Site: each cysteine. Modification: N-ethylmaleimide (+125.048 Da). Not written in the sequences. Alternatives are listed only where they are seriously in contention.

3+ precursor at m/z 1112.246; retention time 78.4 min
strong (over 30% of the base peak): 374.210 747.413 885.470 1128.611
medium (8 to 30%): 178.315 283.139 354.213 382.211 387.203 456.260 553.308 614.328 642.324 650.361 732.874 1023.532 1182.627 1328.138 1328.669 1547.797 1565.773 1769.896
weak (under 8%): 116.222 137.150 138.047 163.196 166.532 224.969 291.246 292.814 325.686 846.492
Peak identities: 456.260: y4, 553.308: y5, 650.361: y6, 325.686: y6 2+, 747.413: y7, 374.210: y7 2+, 846.492: y8, 1128.611: y12, 885.470: y19 2+, 1182.627: b12, 1565.773: b16, 1547.797: b16-H2O, 283.139: int PNA, 382.211: int PGGAV
Proposed peptide: VPAITSPFPNASPNATPGPYGGLPGGAVPPPPPSR
Reliability: 0.60
Other contenders: another sequence or form (0.40)
Measured neutral mass: 3333.716 Da

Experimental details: The study's record names Yarrowia lipolytica and Rhodotorula toruloides. Digestion of the proteins employed trypsin. Fragmentation method: HCD.